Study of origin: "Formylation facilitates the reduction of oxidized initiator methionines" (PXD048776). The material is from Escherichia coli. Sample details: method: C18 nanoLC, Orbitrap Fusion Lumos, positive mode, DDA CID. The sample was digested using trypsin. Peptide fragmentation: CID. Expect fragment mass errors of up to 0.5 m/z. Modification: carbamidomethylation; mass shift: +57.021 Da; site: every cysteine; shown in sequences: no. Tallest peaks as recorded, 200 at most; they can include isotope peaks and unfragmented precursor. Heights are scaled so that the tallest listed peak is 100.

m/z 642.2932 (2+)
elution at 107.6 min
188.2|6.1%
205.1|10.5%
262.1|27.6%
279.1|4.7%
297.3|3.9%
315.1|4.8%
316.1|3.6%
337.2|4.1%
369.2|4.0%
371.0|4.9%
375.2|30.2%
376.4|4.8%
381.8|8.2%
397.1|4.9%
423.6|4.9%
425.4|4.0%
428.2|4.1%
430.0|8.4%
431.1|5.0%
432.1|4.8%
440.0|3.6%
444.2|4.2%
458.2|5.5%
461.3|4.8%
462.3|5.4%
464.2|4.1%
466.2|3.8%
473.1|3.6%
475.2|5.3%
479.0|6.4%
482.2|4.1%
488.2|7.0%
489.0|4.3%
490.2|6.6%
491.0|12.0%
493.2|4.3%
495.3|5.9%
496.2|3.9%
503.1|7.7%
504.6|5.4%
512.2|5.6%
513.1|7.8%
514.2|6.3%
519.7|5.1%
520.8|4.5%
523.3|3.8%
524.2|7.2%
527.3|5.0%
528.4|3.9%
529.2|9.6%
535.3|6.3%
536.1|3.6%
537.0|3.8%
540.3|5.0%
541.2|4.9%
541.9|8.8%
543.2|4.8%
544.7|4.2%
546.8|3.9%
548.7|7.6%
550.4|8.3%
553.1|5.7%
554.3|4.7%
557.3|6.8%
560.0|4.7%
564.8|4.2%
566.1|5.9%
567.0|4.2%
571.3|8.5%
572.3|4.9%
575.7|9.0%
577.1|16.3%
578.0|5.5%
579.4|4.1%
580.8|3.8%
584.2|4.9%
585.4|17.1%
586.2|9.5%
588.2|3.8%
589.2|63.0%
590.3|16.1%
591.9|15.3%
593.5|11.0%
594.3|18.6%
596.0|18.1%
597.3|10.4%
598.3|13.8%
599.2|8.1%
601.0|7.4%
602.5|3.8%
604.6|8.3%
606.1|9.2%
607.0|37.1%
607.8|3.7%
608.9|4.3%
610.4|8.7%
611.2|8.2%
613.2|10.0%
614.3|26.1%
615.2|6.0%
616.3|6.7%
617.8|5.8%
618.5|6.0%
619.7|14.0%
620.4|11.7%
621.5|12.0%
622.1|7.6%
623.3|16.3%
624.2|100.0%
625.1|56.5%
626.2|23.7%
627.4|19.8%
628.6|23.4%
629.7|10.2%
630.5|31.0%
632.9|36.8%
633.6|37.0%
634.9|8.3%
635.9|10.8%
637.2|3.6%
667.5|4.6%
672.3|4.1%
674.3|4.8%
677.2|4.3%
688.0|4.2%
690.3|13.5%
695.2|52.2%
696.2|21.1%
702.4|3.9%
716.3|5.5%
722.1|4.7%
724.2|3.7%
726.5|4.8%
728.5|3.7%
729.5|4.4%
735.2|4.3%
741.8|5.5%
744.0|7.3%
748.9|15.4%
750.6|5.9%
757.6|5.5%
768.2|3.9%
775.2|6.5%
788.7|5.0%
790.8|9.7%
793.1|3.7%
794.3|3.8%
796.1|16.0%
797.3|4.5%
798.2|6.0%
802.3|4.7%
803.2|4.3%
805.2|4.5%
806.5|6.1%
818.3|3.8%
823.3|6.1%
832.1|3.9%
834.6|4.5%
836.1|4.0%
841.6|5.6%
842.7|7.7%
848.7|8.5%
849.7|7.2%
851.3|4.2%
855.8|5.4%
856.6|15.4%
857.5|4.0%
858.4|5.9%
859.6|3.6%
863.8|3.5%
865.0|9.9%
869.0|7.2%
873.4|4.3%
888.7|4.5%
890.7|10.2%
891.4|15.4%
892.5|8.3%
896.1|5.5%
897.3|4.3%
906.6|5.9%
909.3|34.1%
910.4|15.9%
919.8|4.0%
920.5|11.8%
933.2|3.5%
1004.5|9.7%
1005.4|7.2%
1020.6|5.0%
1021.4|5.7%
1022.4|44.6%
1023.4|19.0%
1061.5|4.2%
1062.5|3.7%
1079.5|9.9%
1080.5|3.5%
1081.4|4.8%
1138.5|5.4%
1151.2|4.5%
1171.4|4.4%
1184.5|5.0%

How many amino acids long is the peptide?
11 residues long.

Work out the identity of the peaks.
{"205.1": "y1", "262.1": "y2", "375.2": "y3", "488.2": "y4", "589.2": "y5", "690.3": "y6", "920.5": "y8", "594.3": "b5", "695.2": "b6", "796.1": "b7", "909.3": "b8", "1022.4": "b9", "1079.5": "b10", "571.3": "y5-18", "672.3": "y6-18", "677.2": "b6-18", "891.4": "b8-18", "1004.5": "b9-18", "633.6": "prec-18^2", "590.3": "y5+i", "696.2": "b6+i", "797.3": "b7+i", "892.5": "b8-18+i", "910.4": "b8+i", "1005.4": "b9-18+i", "1023.4": "b9+i", "1080.5": "b10+i"}

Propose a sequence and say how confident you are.
* DTFDDTTILGW [confident]

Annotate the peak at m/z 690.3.
m/z 690.3 = y6; the last 6 residues (TTILGW), charge 1+.

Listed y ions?
y1, y2, y3, y4, y5, y6 and y8.

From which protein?
Bifunctional glutathionylspermidine synthetase/amidase (gss, P0AES0), residues 178 to 188.